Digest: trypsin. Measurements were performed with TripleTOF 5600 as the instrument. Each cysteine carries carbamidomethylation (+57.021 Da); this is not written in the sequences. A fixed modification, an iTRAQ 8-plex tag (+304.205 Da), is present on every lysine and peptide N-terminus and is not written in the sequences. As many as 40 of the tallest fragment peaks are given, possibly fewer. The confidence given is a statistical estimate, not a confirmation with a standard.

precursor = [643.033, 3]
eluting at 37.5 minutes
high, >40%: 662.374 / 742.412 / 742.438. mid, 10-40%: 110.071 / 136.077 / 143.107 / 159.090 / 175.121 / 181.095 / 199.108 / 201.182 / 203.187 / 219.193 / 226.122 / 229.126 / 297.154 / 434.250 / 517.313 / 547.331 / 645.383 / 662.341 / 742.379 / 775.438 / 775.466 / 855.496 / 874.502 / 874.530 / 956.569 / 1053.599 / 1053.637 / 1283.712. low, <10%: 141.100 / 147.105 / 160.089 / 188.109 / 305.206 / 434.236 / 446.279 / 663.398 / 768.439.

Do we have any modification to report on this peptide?
None to report.

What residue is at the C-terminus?
Arginine, R.

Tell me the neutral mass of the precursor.
The m/z less the proton mass (1.00728), all multiplied by 3, is 1926.077 Da.

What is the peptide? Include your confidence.
ELDLVPTLPQASLAR [very high, 99%]

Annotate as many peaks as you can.
175.121 y1+; 446.279 y4+; 517.313 y5+; 742.412 y7+; 855.496 y8+; 956.569 y9+; 1053.599 y10+; 434.250 b1+; 547.331 b2+; 662.374 b3+; 775.438 b4+; 874.530 b5+; 229.126 y2-NH3+; 199.108 PT internal; 297.154 PQA internal

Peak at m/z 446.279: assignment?
At m/z 446.279: y4+, corresponding to the last 4 residues (SLAR), charge 1+.

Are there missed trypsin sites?
None were missed.